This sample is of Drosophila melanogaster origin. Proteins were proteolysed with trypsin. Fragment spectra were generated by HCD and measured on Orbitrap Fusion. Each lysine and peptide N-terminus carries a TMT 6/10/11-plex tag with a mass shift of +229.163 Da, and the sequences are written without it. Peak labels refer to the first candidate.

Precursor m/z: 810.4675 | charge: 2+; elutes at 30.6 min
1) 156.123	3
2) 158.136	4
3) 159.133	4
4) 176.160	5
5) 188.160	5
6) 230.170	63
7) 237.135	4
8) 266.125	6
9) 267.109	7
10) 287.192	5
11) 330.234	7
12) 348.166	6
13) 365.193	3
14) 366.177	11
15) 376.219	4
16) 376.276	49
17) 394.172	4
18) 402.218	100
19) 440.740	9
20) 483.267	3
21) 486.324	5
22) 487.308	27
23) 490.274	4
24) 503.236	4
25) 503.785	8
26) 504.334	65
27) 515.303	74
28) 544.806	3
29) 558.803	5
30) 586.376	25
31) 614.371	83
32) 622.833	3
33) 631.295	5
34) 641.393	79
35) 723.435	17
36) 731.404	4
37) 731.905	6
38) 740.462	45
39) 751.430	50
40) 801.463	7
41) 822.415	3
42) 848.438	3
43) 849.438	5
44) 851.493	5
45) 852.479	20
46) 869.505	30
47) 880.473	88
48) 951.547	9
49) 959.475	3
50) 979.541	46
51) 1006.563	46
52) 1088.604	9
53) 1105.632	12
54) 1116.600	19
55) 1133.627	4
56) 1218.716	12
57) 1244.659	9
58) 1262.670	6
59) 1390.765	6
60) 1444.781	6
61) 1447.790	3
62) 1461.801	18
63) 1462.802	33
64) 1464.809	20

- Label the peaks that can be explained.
  230.170,whole tag
237.135,internal VH
266.125,internal HQ
267.109,internal HE
287.192,b1
348.166,internal VHE-H2O
365.193,internal VHQ
366.177,internal VHE
376.219,b5 2+
376.276,y1
402.218,b2
440.740,b6 2+
486.324,y2-H2O
487.308,a3
490.274,b7 2+
503.236,internal HEVH
503.785,y6 2+
504.334,y2
515.303,b3
544.806,y7-NH3 2+
558.803,b8 2+
586.376,a4
614.371,b4
622.833,b9 2+
641.393,y3
723.435,y4-NH3
740.462,y4
751.430,b5
801.463,precursor-H2O 2+
851.493,y5-H2O
852.479,y5-NH3
869.505,y5
880.473,b6
951.547,a7
979.541,b7
1006.563,y6
1088.604,y7-NH3
1105.632,y7
1116.600,b8
1218.716,y8
1244.659,b9

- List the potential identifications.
  GDLVHEVHQK - 0.99

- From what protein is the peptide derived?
  Alpha-mannosidase (LManII, Q8IPB7), residues 679 to 688.

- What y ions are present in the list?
  y1, y2, y3, y4, y5, y6, y7 and y8.

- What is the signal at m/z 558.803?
  The ion observed at m/z 558.803 is b8 2+. It represents the first 8 residues (GDLVHEVH), charge 2+.